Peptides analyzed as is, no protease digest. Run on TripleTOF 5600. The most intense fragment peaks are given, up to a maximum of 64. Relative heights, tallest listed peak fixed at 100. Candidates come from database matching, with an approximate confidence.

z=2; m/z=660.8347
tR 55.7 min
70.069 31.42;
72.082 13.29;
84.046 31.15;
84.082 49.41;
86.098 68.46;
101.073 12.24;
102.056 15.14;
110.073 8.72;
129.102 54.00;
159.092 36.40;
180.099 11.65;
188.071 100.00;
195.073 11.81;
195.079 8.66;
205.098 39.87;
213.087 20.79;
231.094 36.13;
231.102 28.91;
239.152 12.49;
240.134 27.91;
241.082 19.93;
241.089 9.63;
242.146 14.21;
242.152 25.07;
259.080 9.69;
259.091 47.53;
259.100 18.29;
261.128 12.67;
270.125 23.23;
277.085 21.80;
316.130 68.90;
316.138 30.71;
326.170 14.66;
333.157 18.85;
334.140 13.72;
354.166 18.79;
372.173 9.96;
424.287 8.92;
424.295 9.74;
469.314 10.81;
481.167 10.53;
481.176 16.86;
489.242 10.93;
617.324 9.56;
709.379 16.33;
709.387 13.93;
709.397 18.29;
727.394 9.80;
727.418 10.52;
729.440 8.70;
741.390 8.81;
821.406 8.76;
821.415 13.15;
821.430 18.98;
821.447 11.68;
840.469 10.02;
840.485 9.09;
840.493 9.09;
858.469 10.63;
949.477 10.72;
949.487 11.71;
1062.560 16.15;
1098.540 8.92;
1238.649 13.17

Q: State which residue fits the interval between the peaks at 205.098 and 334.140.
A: Difference 129.042, in line with glutamate (E) (residue mass 129.043).

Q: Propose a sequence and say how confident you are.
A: EELQKVLM(+15.99)EW
Probability correct: 99%
Competing matches: none found

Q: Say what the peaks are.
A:
72.08,imm. V
84.08,imm. K-NH3
86.10,imm. L/I
102.06,a1
159.09,imm. W
205.10,y1
231.09,a2
241.08,b2-H2O
259.09,b2
316.13,y2-H2O
334.14,y2
354.17,b3-H2O
372.17,b3
469.31,int(LQKV)
481.18,y3
709.39,b6-H2O
727.39,b6
821.43,y6
840.49,b7
949.48,y7
1062.56,y8
1098.54,b9-H2O

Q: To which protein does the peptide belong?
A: Gamma-parvin (PARVG, Q9HBI0), residues 44 to 53.

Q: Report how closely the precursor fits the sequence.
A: The theoretical m/z is 660.8288, which gives an error of +8.9 ppm.

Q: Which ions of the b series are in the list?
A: b2, b3, b6 and b7.

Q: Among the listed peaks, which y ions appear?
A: y1, y2, y3, y6, y7 and y8.